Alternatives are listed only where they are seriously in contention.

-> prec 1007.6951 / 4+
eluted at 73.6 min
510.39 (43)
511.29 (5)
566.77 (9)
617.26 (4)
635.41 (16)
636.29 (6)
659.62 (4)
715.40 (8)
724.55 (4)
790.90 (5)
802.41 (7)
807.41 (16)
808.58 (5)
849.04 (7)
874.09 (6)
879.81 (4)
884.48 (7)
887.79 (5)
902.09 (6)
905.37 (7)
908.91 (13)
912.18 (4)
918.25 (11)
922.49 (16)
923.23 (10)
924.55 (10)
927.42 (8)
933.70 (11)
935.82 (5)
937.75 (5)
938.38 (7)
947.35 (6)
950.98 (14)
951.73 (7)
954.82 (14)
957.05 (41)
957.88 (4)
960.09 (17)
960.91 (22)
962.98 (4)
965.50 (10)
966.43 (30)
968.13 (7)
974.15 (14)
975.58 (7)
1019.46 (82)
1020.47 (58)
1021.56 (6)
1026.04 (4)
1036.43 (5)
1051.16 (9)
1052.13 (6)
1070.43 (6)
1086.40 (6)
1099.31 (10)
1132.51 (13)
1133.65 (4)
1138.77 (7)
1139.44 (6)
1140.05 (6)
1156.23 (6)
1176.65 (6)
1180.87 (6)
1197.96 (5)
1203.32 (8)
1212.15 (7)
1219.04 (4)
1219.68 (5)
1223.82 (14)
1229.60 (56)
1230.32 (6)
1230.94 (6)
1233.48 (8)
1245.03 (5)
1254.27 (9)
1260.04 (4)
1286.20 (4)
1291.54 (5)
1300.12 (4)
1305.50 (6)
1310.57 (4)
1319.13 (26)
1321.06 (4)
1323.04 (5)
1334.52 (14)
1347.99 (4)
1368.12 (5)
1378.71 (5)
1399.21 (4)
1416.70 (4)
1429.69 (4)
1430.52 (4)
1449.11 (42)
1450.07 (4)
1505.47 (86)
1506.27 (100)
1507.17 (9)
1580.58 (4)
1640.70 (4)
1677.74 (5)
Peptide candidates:
1. GDAVC(+57.02)TESGWRPLPSC(+57.02)EEKSC(+57.02)DNPYIPN(+0.98)GDYSPLR (prob. 0.90)
Theoretical neutral mass: 4026.7459 Da
Error: +1.3 ppm
Intensity explained: 40%
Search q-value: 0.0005
Observed mass: 4026.751 Da
Assignments: {"510.39": "y9^2", "566.77": "y10^2", "635.41": "y5", "636.29": "y5 isotope", "715.40": "b13^2 or b7-H2O", "807.41": "y7", "808.58": "y7 isotope", "922.49": "y8", "966.43": "b25^3", "1019.46": "y9", "1020.47": "y9 isotope", "1051.16": "y26^3", "1099.31": "y28^3", "1132.51": "y10", "1133.65": "y10 isotope", "1219.68": "b11", "1229.60": "y31^3", "1300.12": "y22^2", "1429.69": "b13", "1430.52": "b13 isotope", "1505.47": "b26^2"}

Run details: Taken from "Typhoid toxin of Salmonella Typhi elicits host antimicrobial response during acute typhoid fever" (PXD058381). Sampled organism(s): Homo sapiens. Sample conditions: material: blood plasma, immunodepleted of 14 abundant proteins. The peptides come from proteins digested with trypsin. Run on LTQ Orbitrap Elite, fragmented with CID. Fragments were measured at unit resolution, so match them within 0.5 m/z.